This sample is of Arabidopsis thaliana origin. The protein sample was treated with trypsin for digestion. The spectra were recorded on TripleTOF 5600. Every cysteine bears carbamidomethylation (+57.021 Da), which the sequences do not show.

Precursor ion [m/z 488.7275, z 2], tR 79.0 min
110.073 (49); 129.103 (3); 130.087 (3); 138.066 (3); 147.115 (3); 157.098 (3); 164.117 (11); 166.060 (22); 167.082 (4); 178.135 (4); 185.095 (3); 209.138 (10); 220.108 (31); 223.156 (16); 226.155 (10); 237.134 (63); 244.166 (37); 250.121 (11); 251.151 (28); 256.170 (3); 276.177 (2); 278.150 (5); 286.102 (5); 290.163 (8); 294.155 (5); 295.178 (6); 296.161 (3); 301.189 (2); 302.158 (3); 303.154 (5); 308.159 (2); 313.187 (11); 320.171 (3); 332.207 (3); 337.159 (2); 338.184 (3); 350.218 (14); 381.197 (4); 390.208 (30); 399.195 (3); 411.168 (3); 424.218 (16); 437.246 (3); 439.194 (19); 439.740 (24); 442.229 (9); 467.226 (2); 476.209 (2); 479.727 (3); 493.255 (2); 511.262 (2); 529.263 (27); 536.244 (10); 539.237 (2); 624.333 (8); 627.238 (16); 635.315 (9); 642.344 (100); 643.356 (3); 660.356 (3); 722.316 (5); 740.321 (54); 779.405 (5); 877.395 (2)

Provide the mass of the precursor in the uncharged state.
975.440 Da; that is (m/z − 1.00728) times 2.

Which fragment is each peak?
147.115 -> y1, 244.166 -> y2, 411.168 -> y3, 627.238 -> y5, 740.321 -> y6, 439.194 -> y7++, 237.134 -> b2, 350.218 -> b3, 437.246 -> b4, 129.103 -> y1-H2O, 130.087 -> y1-NH3, 226.155 -> y2-H2O, 313.187 -> y3-H3PO4, 442.229 -> y4-H3PO4, 529.263 -> y5-H3PO4, 642.344 -> y6-H3PO4, 722.316 -> y6-H2O, 779.405 -> y7-H3PO4, 390.208 -> y7-H3PO4++, 332.207 -> b3-H2O, 635.315 -> b6-H3PO4, 209.138 -> a2, 439.740 -> precursor-H3PO4++, 479.727 -> precursor-H2O++, 223.156 -> HL-CO internal, 251.151 -> HL internal, 320.171 -> HLS-H2O internal, 338.184 -> HLS internal, 467.226 -> HLSE internal, 110.073 -> imm(H)

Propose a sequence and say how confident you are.
VHLSES(ph)PK (99%)

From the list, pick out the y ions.
y1, y2, y3, y5, y6 and y7.

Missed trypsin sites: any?
It has none.

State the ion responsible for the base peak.
What appears at m/z 642.344 is y6-H3PO4, namely the last 6 residues (LSESPK), charge 1+ after loss of phosphoric acid.